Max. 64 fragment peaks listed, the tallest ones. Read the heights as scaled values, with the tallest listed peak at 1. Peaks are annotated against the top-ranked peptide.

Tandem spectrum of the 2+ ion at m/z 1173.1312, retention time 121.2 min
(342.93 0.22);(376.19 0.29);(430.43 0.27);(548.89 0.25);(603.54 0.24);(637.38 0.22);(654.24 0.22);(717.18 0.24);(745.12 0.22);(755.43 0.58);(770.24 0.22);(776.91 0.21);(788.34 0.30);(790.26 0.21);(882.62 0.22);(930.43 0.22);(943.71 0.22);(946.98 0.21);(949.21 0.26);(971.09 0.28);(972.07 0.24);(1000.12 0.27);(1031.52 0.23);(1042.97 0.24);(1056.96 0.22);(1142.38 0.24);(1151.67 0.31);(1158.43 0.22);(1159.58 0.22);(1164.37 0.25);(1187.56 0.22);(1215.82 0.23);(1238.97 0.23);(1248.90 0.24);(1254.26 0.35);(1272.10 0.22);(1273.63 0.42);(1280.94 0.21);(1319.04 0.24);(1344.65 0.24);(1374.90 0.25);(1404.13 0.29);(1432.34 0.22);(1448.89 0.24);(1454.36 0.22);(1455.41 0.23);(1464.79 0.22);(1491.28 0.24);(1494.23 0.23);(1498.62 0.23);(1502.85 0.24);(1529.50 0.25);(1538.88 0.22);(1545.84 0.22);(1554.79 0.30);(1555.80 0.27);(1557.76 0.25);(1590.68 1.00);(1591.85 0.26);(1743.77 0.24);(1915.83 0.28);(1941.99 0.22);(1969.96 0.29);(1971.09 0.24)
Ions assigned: 376.19 is y1 +K[TMT6plex], 603.54 is y3 +NI, 717.18 is y4 +N, 788.34 is y5 +A, 1031.52 is y7 +NE, 1273.63 is y9 +LE, 637.38 is y9(2+), 1374.90 is y10 +T, 1590.68 is y12 +SE, 1915.83 is y15 +PLD, 430.43 is b2 +[TMT6plex]-LS, 755.43 is b5 +PLD, 1557.76 is b12, 1969.96 is b16, 1164.37 is p-18(2+), 1591.85 is y12 M+1, 1971.09 is b16 M+1
Best candidate: [TMT6plex]-LSPLDSETLENEANNIK[TMT6plex] (very high, 99%)
Modifications: a TMT 6/10/11-plex tag on the N-terminus and a TMT 6/10/11-plex tag on K17
Formula: C95[13C]8H171N23[15N]2O36
Error: -2.1 ppm
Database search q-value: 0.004

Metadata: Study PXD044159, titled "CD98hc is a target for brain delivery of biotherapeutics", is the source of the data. Sample: Homo sapiens. Digestion of the proteins employed trypsin. How were the spectra acquired? On Orbitrap Fusion, using CID. Fragment m/z values are accurate only to about 0.5.